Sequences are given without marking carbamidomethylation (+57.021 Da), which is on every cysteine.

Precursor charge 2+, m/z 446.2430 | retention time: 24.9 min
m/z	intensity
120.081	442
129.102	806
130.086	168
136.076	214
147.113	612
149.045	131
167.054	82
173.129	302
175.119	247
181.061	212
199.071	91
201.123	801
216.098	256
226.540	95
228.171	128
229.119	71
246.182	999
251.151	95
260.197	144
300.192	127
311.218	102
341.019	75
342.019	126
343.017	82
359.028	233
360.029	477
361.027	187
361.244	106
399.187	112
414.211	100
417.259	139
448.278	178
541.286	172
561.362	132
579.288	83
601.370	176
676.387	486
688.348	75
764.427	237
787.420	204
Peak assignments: y1 +K at 147.11; y2 +L at 260.20; y3 +T at 361.24; y4 +S at 448.28; y5 +L at 561.36; y6 +D at 676.39; b2 +SQ at 216.10; y1-H2O at 129.10; y1-NH3 at 130.09; y7-NH3 at 787.42; b2-NH3 at 199.07
Peptide: SQDLSTLK
Match confidence: 0.99
Other possibilities: none
Modifications: none; Cleavages seen: 6 of 7

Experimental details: Source organism: Fervidobacterium changbaicum. Comparative shotgun proteomics of the thermophilic bacterium Fervidobacterium changbaicum CBS-1 grown anaerobically on chicken feather or glucose as sole carbon source. Cellular proteome and exoproteome were analysed to find enzymes involved in feather keratin degradation. The sample: strain: CBS-1; genome: CP026721. Peptides were generated by digestion with trypsin. Measured on Orbitrap Exploris 480.